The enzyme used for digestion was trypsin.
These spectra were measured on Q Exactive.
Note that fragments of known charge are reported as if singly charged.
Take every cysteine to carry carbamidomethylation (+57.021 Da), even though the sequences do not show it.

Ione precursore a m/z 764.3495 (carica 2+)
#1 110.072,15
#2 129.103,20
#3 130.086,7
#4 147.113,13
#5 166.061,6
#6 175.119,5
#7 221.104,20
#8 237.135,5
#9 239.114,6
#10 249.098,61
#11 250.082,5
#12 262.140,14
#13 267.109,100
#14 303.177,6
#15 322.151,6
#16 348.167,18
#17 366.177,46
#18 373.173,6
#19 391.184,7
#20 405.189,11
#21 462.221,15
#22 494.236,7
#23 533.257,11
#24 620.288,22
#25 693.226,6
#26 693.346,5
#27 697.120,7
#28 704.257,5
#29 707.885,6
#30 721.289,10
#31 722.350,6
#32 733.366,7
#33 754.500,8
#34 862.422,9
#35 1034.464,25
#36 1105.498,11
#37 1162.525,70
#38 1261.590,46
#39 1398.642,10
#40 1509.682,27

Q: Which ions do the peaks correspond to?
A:
* 110.072 = imm H
* 129.103 = y1-H2O
* 130.086 = y1-NH3
* 147.113 = y1
* 237.135 = HV internal
* 239.114 = a2
* 249.098 = b2-H2O
* 262.140 = y2
* 267.109 = b2
* 348.167 = b3-H2O
* 366.177 = b3
* 373.173 = y3-H2O
* 391.184 = y3
* 405.189 = b4-H2O
* 462.221 = y4
* 494.236 = b5
* 533.257 = y5
* 620.288 = y6
* 733.366 = y7
* 862.422 = y8
* 1034.464 = y10
* 1105.498 = y11
* 1162.525 = y12
* 1261.590 = y13
* 1398.642 = y14

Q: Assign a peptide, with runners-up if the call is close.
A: EHVGAGDEISAAEDK
Conf.: near certain